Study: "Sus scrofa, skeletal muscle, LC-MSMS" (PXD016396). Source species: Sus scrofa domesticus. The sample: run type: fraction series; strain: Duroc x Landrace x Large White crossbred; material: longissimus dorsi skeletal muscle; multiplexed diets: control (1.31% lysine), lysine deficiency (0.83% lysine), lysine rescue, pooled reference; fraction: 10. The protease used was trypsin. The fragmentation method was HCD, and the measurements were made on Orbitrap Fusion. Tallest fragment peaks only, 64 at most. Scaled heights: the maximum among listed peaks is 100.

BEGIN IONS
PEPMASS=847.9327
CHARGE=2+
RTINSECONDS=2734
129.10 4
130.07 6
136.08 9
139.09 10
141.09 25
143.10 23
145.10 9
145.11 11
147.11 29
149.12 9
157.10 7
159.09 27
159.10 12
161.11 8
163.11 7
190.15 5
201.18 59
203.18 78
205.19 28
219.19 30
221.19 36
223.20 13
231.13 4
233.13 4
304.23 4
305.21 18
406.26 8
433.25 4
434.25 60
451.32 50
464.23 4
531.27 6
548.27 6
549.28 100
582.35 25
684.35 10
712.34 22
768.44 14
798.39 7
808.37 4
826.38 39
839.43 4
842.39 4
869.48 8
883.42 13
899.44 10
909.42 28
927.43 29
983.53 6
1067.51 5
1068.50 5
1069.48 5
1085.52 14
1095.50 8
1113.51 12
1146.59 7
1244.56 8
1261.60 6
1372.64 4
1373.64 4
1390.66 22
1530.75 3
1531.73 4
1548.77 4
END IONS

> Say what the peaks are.
451.32 y1 +K(+304.21) | 582.35 y2 +M | 768.44 y3 +W | 869.48 y4 +T | 983.53 y5 +N | 1146.59 y6 +Y | 1261.60 y7 +D | 434.25 b1 +(+304.21)-E | 549.28 b2 +D | 712.34 b3 +Y | 826.38 b4 +N | 927.43 b5 +T | 1113.51 b6 +W | 1244.56 b7 +M | 531.27 b2-H2O | 808.37 b4-H2O | 909.42 b5-H2O | 1095.50 b6-H2O | 406.26 a1 | 684.35 a3 | 798.39 a4 | 899.44 a5 | 1085.52 a6 | 839.43 precursor-NH3(2+) | 136.08 Imm-Y | 159.09 Imm-W

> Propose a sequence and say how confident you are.
(+304.21)-EDYNTWMK(+304.21) [99%]

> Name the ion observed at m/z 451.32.
It is y1 at m/z 451.32: the last residue (K), charge 1+.

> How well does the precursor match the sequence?
Calculated m/z: 847.9370; error: -5.1 ppm.

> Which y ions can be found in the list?
y1, y2, y3, y4, y5, y6 and y7.